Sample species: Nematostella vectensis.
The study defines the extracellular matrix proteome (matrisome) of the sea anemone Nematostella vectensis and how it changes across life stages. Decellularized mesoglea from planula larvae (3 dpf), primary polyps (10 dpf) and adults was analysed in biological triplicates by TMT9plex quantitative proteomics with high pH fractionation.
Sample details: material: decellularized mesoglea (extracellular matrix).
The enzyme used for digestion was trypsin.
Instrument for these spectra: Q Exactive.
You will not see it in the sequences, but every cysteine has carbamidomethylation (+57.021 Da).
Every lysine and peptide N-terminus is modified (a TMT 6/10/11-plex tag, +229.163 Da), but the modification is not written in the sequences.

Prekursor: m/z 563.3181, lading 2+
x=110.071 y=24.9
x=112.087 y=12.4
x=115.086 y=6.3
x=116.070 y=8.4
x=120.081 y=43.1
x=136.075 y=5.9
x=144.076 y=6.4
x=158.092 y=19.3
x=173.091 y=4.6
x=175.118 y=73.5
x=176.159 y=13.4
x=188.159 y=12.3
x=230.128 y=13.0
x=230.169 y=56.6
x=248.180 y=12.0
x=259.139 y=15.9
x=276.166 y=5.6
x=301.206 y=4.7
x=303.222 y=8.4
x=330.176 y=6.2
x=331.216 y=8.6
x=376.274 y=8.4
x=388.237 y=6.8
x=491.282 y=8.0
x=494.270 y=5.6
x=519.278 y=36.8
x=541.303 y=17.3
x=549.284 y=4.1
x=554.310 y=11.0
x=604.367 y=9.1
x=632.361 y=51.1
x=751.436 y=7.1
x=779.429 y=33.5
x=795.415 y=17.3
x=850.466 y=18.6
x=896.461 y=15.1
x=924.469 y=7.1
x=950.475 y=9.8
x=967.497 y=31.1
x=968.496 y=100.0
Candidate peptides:
1. TGMIFATR [99%]
Modifications: only the fixed ones
Elemental formula: C47[13C]4H85N12[15N]O13S
Precursor error: +0.1 ppm
Share of listed intensity explained: 60%
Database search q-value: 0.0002
Peak assignments:
m/z 175.118: y1
m/z 230.169: intact tag
m/z 632.361: b4
m/z 120.081: imm(F)
m/z 519.278: b3
m/z 779.429: b5
m/z 158.092: y1-NH3
m/z 850.466: b6
m/z 795.415: y7
m/z 259.139: y2-NH3
m/z 112.087: imm(R-NH3)
m/z 554.310: p-H2O²⁺
m/z 604.367: a4
m/z 331.216: b1
m/z 303.222: a1
m/z 491.282: a3
m/z 751.436: a5
m/z 388.237: b2
m/z 330.176: y3-NH3
m/z 494.270: y4
m/z 276.166: y2
m/z 173.091: int(AT)